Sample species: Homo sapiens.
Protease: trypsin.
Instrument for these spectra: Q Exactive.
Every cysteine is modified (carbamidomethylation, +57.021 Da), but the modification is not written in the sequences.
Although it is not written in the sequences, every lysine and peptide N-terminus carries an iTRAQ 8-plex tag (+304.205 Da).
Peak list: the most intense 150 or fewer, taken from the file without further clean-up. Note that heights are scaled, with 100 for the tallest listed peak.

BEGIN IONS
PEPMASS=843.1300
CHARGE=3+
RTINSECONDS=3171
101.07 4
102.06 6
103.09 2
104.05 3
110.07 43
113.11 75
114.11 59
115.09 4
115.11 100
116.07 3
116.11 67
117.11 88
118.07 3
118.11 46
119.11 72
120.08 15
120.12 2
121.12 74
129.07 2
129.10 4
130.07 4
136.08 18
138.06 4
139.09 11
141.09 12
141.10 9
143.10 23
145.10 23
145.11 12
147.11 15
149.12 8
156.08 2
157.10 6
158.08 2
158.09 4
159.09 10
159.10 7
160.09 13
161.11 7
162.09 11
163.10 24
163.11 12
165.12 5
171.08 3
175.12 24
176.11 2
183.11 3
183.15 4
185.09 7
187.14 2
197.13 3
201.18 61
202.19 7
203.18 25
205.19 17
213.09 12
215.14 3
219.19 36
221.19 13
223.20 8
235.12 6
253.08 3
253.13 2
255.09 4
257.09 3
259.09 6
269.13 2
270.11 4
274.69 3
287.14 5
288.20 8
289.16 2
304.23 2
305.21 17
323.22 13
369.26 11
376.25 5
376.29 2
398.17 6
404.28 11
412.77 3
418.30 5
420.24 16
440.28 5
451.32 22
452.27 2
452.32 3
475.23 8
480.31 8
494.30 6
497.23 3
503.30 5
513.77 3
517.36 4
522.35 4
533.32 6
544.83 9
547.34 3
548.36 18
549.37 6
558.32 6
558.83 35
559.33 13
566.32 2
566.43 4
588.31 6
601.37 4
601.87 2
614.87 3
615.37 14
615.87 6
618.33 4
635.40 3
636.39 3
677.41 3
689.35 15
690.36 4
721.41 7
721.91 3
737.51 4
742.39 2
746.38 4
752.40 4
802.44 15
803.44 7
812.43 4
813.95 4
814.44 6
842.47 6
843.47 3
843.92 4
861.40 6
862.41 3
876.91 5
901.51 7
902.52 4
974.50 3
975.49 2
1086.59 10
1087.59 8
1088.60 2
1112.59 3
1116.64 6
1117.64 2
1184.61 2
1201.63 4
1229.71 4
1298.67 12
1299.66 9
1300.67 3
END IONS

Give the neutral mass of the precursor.
2526.368 Da, found by subtracting 1.00728 from the m/z and multiplying the difference by 3.

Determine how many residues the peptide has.
Number of residues: 17.

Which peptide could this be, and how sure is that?
KSYELPDGQVITIGNER (confident)

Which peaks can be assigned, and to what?
101.07 -> Q immonium | 102.06 -> E immonium | 113.11 -> tag reporter | 114.11 -> tag reporter | 115.11 -> tag reporter | 116.11 -> tag reporter | 117.11 -> tag reporter | 118.11 -> tag reporter | 119.11 -> tag reporter | 120.12 -> tag reporter | 121.12 -> tag reporter | 136.08 -> Y immonium | 158.09 -> y1-NH3 | 175.12 -> y1 | 270.11 -> internal PDG | 287.14 -> y2-NH3 | 305.21 -> whole tag | 369.26 -> b1++ | 398.17 -> internal PDGQ | 412.77 -> b2++ | 475.23 -> y4 | 494.30 -> b3++ | 497.23 -> internal PDGQV | 558.83 -> b4++ | 559.33 -> b4++ 13C | 588.31 -> y5 | 615.37 -> b5++ | 615.87 -> b5++ 13C | 689.35 -> y6 | 690.36 -> y6 13C | 721.41 -> b7++ | 721.91 -> b7++ 13C | 737.51 -> b1 | 802.44 -> y7 | 803.44 -> y7 13C | 813.95 -> b9++ | 814.44 -> b9++ 13C | 901.51 -> y8 | 902.52 -> y8 13C | 1086.59 -> y10 | 1087.59 -> y10 13C | 1088.60 -> y10 13C2 | 1116.64 -> b4 | 1117.64 -> b4 13C | 1201.63 -> y11 | 1229.71 -> b5 | 1298.67 -> y12

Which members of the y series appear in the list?
y1, y4, y5, y6, y7, y8, y10, y11 and y12.

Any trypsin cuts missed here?
1, after K1.

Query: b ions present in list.
b1, b2, b3, b4, b5, b7 and b9.